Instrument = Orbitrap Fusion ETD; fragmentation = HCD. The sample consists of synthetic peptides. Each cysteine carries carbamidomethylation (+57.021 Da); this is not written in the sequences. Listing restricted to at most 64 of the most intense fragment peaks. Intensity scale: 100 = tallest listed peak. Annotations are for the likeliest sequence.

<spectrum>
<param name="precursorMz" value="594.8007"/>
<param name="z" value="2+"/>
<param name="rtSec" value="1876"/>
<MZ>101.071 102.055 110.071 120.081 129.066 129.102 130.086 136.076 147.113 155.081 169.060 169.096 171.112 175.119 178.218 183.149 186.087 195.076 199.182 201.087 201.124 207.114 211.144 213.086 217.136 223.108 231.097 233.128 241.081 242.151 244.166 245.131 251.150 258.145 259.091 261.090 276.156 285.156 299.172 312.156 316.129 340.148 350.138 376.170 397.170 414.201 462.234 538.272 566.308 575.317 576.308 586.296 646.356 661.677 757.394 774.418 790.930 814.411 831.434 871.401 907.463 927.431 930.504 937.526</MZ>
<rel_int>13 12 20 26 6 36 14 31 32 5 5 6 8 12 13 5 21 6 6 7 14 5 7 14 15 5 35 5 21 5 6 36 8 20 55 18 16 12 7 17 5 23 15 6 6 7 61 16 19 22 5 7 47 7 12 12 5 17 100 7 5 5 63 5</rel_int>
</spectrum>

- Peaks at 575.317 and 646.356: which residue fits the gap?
  Between the peaks lies a gap of 71.039, matching alanine (A), for which the residue mass is 71.037.

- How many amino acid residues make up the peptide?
  A total of 10 residues.

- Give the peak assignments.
  101.071 → imm. Q
102.055 → a1
129.102 → y1-H2O
130.086 → y1-NH3
147.113 → y1
186.087 → GQ internal
231.097 → a2
241.081 → b2-H2O
258.145 → y2-H2O
259.091 → b2
276.156 → y2
285.156 → VGQ internal
316.129 → WE internal
340.148 → b3-H2O
397.170 → b4-H2O
414.201 → EVGQ internal
462.234 → y3
575.317 → y4
646.356 → y5
757.394 → y6-NH3
774.418 → y6
814.411 → y7-NH3
831.434 → y7
930.504 → y8

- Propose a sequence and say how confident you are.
  EEVGQAIWEK
Confidence: very high

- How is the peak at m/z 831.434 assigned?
  Peak at m/z 831.434, assigned y7: the last 7 residues (GQAIWEK), charge 1+.